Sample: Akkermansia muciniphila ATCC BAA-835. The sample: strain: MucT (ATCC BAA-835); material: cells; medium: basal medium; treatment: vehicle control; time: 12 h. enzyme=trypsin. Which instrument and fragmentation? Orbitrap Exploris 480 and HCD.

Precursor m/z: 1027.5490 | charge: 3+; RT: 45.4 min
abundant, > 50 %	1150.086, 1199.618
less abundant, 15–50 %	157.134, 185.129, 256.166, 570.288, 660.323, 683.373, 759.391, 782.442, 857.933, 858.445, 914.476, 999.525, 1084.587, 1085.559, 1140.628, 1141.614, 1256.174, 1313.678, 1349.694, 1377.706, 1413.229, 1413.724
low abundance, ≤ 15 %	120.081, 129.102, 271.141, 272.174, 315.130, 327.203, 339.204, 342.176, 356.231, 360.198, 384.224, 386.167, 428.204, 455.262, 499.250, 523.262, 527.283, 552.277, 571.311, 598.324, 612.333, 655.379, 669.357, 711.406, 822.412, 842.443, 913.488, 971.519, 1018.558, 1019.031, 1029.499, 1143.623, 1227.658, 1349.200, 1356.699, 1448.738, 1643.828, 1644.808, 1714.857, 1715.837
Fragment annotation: y3 +QGR 360.198, y4 +Y 523.262, y5 +H 660.323, y6 +V 759.391, y7 +V 858.445, y11 1227.658, y12 +E 1356.699, y15 +GTE 1643.828, y15^2 822.412, y16 +A 1714.857, y16^2 857.933, y17^2 +L 914.476, y19^2 +GL 999.525, y21^2 +LG 1084.587, y22^2 +M 1150.086, y23^2 +V 1199.618, y24^2 +L 1256.174, y25^2 +D 1313.678, y26^2 +A 1349.200, y27^2 +G 1377.706, y28^2 +A 1413.229, y29^2 +A 1448.738, b2 +AL 185.129, b3 +A 256.166, b4 +A 327.203, b5 +G 384.224, b6 +A 455.262, b7 +D 570.288, b8 +L 683.373, b9 +V 782.442, b10 +M 913.488, b13 +LGG 1140.628, y20-H2O^2 1019.031, b7-H2O 552.277, a2 157.134, a5 356.231, a8 655.379, internal AAGA 271.141, internal AGAD 315.130, y26^2+i 1349.694, y28^2+i 1413.724
Sequence: ALAAGADLVMLGGLLAGTEESPGKVVHYQGR
ID confidence: 0.99
Runners-up: none
Modified residues: none; Molecular formula: C135H222N38O42S; Matched intensity: 80%; Bonds covered: 21 of 30; From protein: Inosine-5'-monophosphate dehydrogenase (guaB, B2UQ38); Position in protein: 349-379; Taxon: Akkermansia muciniphila; Neutral mass: 3079.625 Da; Order not fixed by the main ion series: A1-L2, L11-G12, G17-E19, S21-K24, Q29-R31